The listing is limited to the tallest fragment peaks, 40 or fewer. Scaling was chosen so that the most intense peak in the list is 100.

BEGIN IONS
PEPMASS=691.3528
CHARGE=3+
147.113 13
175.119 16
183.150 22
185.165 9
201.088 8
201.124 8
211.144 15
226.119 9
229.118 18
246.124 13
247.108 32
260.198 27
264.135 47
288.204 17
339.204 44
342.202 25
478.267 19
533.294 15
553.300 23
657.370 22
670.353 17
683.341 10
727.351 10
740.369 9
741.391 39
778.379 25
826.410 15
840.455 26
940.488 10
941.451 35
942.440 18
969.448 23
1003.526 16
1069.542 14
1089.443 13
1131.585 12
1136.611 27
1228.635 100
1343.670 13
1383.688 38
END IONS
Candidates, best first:
- QYPLQVDPGAYVAHTGDLK	99%
Modified residues: none
Formula: C94H142N24O29
Monoisotopic mass: 2071.0375 Da
Precursor mass error: -0.4 ppm
Bond coverage: 10 of 18
Protein's organism: Streptomyces rimosus
Interpreted peaks:
ion	m/z
y_1 +K	147.113
y_2 +L	260.198
y_5 +TGD	533.294
y_6 +H	670.353
y_7 +A	741.391
y_8 +V	840.455
y_9 +Y	1003.526
y_11 +GA	1131.585
y_12 +P	1228.635
y_13 +D	1343.670
b_10	1069.542
b_7-H2O	826.410
a_2	264.135
internal PL-CO	183.150
internal DL-CO	201.124
internal PL	211.144
internal PGA	226.119
internal DL	229.118
internal PLQ	339.204
internal PLQVD	553.300

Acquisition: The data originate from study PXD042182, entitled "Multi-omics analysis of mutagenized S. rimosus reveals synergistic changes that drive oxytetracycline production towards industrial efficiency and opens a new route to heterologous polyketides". Source species: Streptomyces rimosus subsp. rimosus. Experimental condition: material: cells. The peptides come from proteins digested with trypsin. Instrument = Q Exactive HF. Fragments with a clear isotope pattern were recalculated as singly charged ions.